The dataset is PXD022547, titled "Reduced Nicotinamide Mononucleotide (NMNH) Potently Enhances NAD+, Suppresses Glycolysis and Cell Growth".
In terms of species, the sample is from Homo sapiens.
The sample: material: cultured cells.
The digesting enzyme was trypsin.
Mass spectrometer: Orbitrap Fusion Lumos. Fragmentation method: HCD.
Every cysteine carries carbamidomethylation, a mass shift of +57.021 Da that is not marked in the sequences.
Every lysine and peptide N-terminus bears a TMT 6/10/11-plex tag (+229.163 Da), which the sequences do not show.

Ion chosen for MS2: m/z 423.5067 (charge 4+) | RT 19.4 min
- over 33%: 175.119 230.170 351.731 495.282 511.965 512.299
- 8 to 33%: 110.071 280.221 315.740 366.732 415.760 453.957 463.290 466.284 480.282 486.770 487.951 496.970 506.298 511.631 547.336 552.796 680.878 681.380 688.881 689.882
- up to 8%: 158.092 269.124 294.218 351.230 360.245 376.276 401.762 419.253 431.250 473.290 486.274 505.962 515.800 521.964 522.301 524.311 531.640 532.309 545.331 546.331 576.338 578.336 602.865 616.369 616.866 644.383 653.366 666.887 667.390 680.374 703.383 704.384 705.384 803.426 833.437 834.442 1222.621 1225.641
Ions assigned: 158.09 (y1-NH3), 175.12 (y1), 230.17 (intact tag), 294.22 (b1++), 351.73 (b2++), 366.73 (y4++), 415.76 (b3++), 419.25 (precursor-NH3++++), 431.25 (y5++), 463.29 (b6+++), 480.28 (b4++), 486.27 (y6-H2O++), 486.77 (y6-NH3++), 495.28 (y6++), 506.30 (b7+++), 515.80 (b5++), 552.80 (y7++)
Candidates, best first:
* KDQEAKER - 0.99
Chemical formula: C64[13C]12H130N17[15N]3O22
Precursor mass error: -0.3 ppm
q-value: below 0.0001
Protein's organism: Homo sapiens
Residues the ladder does not order: none